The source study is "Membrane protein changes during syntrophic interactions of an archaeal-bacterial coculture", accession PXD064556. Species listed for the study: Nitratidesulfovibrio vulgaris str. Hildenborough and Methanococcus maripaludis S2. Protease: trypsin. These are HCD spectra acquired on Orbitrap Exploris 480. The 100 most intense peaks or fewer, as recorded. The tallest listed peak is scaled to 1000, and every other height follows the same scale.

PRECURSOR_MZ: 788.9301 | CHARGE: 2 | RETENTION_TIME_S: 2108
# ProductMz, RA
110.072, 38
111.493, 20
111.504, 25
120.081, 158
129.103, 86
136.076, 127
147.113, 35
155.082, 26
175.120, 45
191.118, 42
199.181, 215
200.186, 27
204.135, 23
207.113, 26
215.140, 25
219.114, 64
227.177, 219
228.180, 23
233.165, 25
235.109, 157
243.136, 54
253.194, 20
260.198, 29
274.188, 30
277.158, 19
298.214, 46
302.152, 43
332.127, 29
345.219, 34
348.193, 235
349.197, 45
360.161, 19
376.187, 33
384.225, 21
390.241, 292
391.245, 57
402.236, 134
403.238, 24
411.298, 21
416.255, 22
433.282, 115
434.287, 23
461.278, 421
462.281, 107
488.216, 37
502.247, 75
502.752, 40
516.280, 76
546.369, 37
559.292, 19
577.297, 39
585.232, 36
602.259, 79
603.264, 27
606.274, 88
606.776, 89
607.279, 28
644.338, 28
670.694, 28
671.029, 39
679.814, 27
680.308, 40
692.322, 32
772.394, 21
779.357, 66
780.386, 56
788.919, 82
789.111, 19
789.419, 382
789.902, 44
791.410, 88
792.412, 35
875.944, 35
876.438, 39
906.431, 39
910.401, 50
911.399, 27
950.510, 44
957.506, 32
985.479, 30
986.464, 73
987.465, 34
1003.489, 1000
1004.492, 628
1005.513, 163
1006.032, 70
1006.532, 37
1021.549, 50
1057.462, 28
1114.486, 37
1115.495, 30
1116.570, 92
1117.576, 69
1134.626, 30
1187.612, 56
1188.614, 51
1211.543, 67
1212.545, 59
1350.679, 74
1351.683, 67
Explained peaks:
ion	m/z
imm(F)	120.081
y1-H2O	129.103
imm(Y)	136.076
y1	147.113
a2	199.181
a2 M+1	200.186
y2	204.135
YA-CO internal	207.113
b2	227.177
b2 M+1	228.180
YA internal	235.109
IY internal	277.158
IYA internal	348.193
IYA internal M+1	349.197
y4-H2O	384.225
b3	390.241
b3 M+1	391.245
y4	402.236
y4 M+1	403.238
a4	433.282
a4 M+1	434.287
b4	461.278
b4 M+1	462.281
PDFQ internal	488.216
y9^2+	502.247
y9^2+ M+1	502.752
y5	516.280
PDFQN internal	602.259
PDFQN internal M+1	603.264
y6	644.338
y7	791.410
y7 M+1	792.412
y8	906.431
y9-H2O	985.479
y9-NH3	986.464
y9-NH3 M+1	987.465
y9	1003.489
y9 M+1	1004.492
y10	1116.570
y10 M+1	1117.576
y11	1187.612
y11 M+1	1188.614
y12	1350.679
y12 M+1	1351.683
Peptide call: LIYAIPDFQNPTGK - 99%
Elemental formula: C74H113N17O21; Monoisotopic mass: 1575.8297 Da; Explained intensity: 67%; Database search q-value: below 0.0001; Species: Methanococcus maripaludis; Order not fixed by the main ion series: P11-T12